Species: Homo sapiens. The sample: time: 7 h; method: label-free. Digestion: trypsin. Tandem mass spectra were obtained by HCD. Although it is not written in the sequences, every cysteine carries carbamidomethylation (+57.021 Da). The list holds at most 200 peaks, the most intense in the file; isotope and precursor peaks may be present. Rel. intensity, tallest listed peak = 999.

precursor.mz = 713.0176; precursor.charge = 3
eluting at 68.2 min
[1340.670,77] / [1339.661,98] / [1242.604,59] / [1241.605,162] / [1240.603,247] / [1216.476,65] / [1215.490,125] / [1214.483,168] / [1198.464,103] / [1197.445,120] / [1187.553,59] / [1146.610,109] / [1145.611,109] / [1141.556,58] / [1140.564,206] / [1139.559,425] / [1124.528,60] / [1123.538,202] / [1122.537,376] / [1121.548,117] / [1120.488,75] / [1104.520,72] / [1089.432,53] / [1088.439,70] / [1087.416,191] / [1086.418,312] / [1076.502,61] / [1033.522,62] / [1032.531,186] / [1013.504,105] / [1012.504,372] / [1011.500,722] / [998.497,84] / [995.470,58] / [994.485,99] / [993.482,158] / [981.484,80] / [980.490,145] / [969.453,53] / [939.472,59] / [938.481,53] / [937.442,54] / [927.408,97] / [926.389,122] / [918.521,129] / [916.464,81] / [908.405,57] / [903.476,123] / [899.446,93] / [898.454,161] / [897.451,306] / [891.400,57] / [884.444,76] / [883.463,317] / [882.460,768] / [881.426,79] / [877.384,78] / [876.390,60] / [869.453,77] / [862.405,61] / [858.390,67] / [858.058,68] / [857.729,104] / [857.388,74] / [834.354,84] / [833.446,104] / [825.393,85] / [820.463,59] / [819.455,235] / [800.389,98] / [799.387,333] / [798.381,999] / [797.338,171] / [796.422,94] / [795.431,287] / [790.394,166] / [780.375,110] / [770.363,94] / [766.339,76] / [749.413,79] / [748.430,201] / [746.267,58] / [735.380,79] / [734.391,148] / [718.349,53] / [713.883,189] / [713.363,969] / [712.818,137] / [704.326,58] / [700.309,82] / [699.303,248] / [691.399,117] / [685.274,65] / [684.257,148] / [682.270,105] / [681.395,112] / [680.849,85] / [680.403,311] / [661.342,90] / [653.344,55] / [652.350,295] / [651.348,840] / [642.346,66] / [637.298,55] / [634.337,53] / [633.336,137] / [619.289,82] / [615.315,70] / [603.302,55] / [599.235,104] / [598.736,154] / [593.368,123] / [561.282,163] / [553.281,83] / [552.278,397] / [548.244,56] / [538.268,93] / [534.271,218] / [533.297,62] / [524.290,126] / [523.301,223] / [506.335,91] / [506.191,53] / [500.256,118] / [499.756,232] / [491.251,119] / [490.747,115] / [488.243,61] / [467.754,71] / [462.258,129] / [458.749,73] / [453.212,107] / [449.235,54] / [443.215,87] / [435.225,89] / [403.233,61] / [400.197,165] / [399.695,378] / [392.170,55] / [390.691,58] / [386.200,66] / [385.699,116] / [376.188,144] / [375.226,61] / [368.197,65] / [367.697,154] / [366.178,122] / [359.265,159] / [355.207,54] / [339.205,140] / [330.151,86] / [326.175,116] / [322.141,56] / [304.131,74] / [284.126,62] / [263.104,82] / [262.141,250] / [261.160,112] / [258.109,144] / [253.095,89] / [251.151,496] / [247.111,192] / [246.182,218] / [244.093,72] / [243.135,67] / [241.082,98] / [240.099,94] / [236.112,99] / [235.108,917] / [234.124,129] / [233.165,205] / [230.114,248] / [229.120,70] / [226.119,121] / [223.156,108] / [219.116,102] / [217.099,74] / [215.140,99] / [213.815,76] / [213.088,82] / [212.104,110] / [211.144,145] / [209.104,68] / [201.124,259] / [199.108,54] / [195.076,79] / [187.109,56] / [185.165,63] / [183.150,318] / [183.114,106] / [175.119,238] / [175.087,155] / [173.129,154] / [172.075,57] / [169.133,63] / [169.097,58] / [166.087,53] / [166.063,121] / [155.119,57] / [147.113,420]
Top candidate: LHDSVVM[+15.9949]VTQESDSSFLVK
Confidence in the match: highly likely
Mass error: -4.6 ppm; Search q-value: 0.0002; From protein: Adipose-secreted signaling protein (ADISSP, Q9GZN8); Position in protein: 36-54; Stretches of unproven order: L1-H2
Assignments: y1 at 147.113; int. SV-H2O at 169.097; int. VT-CO at 173.129; int. VT-H2O at 183.114; int. SV at 187.109; int. VT at 201.124; int. TQ-H2O at 212.104; int. SF-H2O at 217.099; int. VM[+15.9949]-CO at 219.116; a2 at 223.156; int. TQ at 230.114; int. FL-CO at 233.165; int. SF at 235.108; int. SF M+1 at 236.112; int. QE-H2O at 240.099; y2 at 246.182; int. VM[+15.9949] at 247.111; b2 at 251.151; int. HD at 253.095; int. QE at 258.109; int. FL at 261.160; int. SSF-H2O at 304.131; int. SSF at 322.141; b6++ at 326.175; y3 at 359.265; b3 at 366.178; b7-H2O++ at 390.691; b7++ at 399.695; b7++ M+1 at 400.197; int. SSFL at 435.225; b8++ at 449.235; b4 at 453.212; b9-H2O++ at 490.747; b9-H2O++ M+1 at 491.251; b9++ at 499.756; b9++ M+1 at 500.256; y4 at 506.335; b5-H2O at 534.271; b5 at 552.278; b5 M+1 at 553.281; y10-H2O++ at 561.282; y5 at 593.368; b6-H2O at 633.336; b6-H2O M+1 at 634.337; b6 at 651.348; b6 M+1 at 652.350; y12-H2O++ at 661.342; y6 at 680.403; b7-H2O at 780.375; y7 at 795.431; b7 at 798.381; b7 M+1 at 799.387; b7 M+2 at 800.389; a8 at 869.453; y8 at 882.460; y8 M+1 at 883.463; b8 at 897.451; b8 M+1 at 898.454; b17-H2O++ at 937.442; b9-H2O at 980.490; y9-H2O at 993.482; y9-H2O M+1 at 994.485; b9 at 998.497; y9 at 1011.500; y9 M+1 at 1012.504; y9 M+2 at 1013.504; y10-H2O at 1121.548; y10-NH3 at 1122.537; y10-NH3 M+1 at 1123.538; y10 at 1139.559; y10 M+1 at 1140.564; y11 at 1240.603; y11 M+1 at 1241.605; y11 M+2 at 1242.604; y12 at 1339.661; y12 M+1 at 1340.670